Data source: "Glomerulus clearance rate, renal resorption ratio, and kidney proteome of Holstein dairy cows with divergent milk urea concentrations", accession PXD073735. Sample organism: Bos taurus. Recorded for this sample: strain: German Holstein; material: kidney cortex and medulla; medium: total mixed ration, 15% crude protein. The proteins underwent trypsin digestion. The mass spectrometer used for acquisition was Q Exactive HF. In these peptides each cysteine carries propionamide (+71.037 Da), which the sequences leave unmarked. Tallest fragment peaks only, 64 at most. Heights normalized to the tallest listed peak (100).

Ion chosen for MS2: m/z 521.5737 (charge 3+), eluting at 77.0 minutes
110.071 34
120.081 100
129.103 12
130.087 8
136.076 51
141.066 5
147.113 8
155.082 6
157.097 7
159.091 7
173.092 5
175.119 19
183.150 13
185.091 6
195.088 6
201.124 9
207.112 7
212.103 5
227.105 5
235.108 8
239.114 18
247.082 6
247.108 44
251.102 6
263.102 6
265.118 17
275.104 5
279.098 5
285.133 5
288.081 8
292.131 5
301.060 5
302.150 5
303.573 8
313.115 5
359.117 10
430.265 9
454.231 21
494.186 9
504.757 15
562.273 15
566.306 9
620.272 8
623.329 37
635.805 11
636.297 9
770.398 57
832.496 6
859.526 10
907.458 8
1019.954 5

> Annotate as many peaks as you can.
imm(F)	120.081
y6	770.398
imm(Y)	136.076
y5	623.329
imm(H)	110.071
y7^2	454.231
y1	175.119
int. TH	239.114
a2	265.118
y8^2	504.757
y9^2	562.273
y10^2	635.805
y4	566.306
y7	907.458
int. FD-28	235.108
int. FD	263.102
int. GP	155.082
b2-18	275.104
int. HF	285.133
int. FGP	302.150

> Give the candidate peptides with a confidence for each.
EYFDTHFGPFFR (99%)